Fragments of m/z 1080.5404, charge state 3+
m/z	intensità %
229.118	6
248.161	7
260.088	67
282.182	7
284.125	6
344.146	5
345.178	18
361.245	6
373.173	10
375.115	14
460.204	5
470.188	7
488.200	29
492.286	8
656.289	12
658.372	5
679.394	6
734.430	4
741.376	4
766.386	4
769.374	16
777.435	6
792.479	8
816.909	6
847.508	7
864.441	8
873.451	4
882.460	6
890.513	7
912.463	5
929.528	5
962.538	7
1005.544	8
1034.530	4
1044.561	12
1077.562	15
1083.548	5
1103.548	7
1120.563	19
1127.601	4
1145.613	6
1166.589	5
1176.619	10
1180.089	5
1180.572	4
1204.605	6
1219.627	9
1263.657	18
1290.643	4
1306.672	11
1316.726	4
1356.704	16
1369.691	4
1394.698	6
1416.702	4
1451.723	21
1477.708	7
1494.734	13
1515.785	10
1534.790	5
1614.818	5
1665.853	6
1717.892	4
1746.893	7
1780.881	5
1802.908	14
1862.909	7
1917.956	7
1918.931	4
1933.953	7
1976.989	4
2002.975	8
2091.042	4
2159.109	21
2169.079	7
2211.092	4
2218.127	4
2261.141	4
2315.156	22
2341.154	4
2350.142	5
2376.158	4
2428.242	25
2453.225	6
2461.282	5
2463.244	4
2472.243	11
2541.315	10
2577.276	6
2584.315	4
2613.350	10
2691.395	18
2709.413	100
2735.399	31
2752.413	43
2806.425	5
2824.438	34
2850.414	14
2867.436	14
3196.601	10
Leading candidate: SGDIDPAIIFHLHDTLGMSVDDINK(carb)MLTK - good
Precursor mass error: -0.3 ppm
Matched intensity: 46%
Protein match: Acetate kinase (ackA, A0ABD0BSG2)
Species: Enterobacter cloacae
Stretches of unproven order: S1-D3, P6-A7, L12-D14, N24-K25, T28-K29
Fragment matches:
| m/z | ion |
|---|---|
| 248.161 | y2 +TK |
| 361.245 | y3 +L |
| 492.286 | y4 +M |
| 777.435 | y6 +NK(carb) |
| 890.513 | y7 +I |
| 1005.544 | y8 +D |
| 1120.563 | y9 +D |
| 1219.627 | y10 +V |
| 1306.672 | y11 +S |
| 1494.734 | y13 +GM |
| 2211.092 | y19 |
| 2584.315 | y22 +IIF |
| 2752.413 | y24 +PA |
| 2867.436 | y25 +D |
| 260.088 | b3 +SGD |
| 373.173 | b4 +I |
| 488.200 | b5 +D |
| 656.289 | b7 +PA |
| 769.374 | b8 +I |
| 882.460 | b9 +I |
| 1166.589 | b11 +FH |
| 766.386 | b14 2+ +LHD |
| 816.909 | b15 2+ +T |
| 873.451 | b16 2+ +L |
| 1802.908 | b17 +G |
| 1933.953 | b18 +M |
| 1103.548 | y9-NH3 |
| 1477.708 | y13-NH3 |
| 2341.154 | y20-NH3 |
| 2453.225 | y21-H2O |
| 2735.399 | y24-NH3 |
| 2850.414 | y25-NH3 |
| 470.188 | b5-H2O |
| 864.441 | b9-H2O |
| 2002.975 | b19-H2O |
| 345.178 | a4 |
| 460.204 | a5 |
| 741.376 | a8 |
| 229.118 | internal-DI |
| 282.182 | internal-PAI |
| 284.125 | internal-DPA |
| 344.146 | internal-DID |
| 679.394 | internal-PAIIFH |

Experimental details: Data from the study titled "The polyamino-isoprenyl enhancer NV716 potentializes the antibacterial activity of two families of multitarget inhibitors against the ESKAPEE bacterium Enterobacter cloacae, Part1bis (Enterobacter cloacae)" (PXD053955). Taxonomy: Enterobacter cloacae. Experimental condition: strain: ATCC 23355; material: cell lysate; extract: streptavidin enrichment of click-labelled proteins. Peptides were generated by digestion with trypsin. MS/MS acquired on Q Exactive Plus. The peak lists were processed by MaxQuant, which moves fragments of known charge to their 1+ m/z.